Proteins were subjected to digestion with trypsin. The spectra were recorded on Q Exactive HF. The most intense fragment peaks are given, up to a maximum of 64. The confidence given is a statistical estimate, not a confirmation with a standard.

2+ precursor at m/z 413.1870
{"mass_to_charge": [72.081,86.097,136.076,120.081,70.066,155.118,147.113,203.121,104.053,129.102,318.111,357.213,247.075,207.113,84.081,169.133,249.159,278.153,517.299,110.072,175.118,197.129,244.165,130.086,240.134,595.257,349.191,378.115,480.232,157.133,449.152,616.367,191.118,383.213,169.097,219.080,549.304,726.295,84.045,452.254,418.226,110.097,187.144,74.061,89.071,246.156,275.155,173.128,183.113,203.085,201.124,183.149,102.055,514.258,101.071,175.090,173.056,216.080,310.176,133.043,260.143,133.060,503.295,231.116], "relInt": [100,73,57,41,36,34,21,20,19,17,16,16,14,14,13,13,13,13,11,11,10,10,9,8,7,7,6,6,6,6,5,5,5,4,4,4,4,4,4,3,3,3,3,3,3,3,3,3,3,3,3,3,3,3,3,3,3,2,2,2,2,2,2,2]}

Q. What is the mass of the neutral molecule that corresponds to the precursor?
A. It comes to 824.359 Da, via (m/z − 1.00728) × 2.

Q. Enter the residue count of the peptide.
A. The peptide has 7 residues.

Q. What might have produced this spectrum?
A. VMDMAMK
Assignment confidence: 99%

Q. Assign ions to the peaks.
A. 147.113 = y1; 278.153 = y2; 349.191 = y3; 480.232 = y4; 595.257 = y5; 726.295 = y6; 231.116 = b2; 129.102 = y1-H2O; 130.086 = y1-NH3; 260.143 = y2-H2O; 203.121 = a2; 318.111 = int. DMA; 378.115 = int. MDM; 449.152 = int. MDMA; 72.081 = imm V; 84.081 = imm K-NH3; 104.053 = imm M

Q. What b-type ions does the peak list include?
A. b2.